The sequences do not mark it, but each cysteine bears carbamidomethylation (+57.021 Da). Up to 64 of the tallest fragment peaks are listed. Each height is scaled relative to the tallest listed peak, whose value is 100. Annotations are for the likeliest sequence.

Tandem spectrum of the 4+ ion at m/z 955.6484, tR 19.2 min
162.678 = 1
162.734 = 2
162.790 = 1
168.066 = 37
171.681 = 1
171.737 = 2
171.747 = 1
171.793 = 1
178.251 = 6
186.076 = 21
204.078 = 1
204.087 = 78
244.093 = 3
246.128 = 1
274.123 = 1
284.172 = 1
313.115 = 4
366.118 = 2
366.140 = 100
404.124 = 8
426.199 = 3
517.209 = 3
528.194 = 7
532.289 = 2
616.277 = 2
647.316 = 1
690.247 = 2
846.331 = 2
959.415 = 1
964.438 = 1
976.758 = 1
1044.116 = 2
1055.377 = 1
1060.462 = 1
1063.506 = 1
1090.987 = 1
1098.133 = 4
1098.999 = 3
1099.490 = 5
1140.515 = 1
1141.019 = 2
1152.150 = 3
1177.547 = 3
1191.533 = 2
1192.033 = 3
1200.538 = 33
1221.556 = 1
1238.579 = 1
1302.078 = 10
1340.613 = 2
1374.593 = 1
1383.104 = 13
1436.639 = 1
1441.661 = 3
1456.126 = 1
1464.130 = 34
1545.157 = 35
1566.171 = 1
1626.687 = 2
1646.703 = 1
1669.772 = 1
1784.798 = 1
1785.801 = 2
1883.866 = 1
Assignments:
168.066 oxonium HexNAc-2H2O
186.076 oxonium HexNAc-H2O
204.087 oxonium HexNAc
244.093 b2
246.128 internal CI-CO
274.123 internal CI
284.172 y2
366.140 oxonium HexHexNAc
404.124 b3
517.209 b4
528.194 oxonium Hex2HexNAc
532.289 y4
616.277 b5
647.316 y5
846.331 b7
959.415 b8
1060.462 b9
1098.999 Y0(2+)
1200.538 Y1(2+)
1221.556 y10-NH3
1238.579 y10
1302.078 Y2(2+)
1383.104 Y3(2+)
1436.639 b12
1464.130 Y4(2+)
1545.157 Y5(2+)
Rank 1: DQCIVDDITYNVN[Glycan:HexNAc4Hex5]DTFHK, 90%
Mass error: +0.9 ppm | Bond coverage: 11 of 17 | Source protein: Fibronectin (FN1, P02751) | Neutral mass: 3818.564 Da

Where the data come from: The material is from Homo sapiens. Cleaved with trypsin. Peptides were fragmented with HCD and the spectra were recorded on Orbitrap Fusion Lumos.